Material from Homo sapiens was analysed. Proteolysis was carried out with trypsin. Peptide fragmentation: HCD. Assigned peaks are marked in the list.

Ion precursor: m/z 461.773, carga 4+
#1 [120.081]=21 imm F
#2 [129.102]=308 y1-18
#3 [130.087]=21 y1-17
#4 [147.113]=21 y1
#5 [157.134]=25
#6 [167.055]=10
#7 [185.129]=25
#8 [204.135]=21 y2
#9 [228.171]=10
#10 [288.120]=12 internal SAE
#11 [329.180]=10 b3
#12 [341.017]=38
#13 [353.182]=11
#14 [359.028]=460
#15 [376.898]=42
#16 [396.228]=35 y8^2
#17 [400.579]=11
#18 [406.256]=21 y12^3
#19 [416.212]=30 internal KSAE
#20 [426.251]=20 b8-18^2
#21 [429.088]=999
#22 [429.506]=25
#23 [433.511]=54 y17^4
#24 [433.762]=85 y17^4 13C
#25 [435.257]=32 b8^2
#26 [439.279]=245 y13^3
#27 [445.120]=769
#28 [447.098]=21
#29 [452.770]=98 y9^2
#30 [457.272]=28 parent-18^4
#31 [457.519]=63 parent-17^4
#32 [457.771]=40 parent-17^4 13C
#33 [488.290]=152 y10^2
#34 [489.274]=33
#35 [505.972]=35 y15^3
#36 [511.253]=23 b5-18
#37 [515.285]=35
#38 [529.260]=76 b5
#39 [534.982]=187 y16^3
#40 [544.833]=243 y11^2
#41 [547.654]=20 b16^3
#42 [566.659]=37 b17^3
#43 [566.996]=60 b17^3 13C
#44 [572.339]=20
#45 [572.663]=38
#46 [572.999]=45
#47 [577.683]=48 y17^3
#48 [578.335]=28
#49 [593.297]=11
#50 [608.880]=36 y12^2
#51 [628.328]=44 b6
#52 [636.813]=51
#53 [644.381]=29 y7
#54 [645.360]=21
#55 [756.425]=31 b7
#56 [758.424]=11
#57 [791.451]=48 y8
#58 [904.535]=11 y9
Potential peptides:
1) (+42.01)-AKSAEVKLAIFGRAGVGK (prob. 99%)
PTMs: acetylation on the N-terminus
Formula: C83H142N24O23
Explained intensity: 45%
Cleavages seen: 12 of 17
Measured neutral mass: 1843.063 Da
Order taken from the database: A4-E5, G12-V16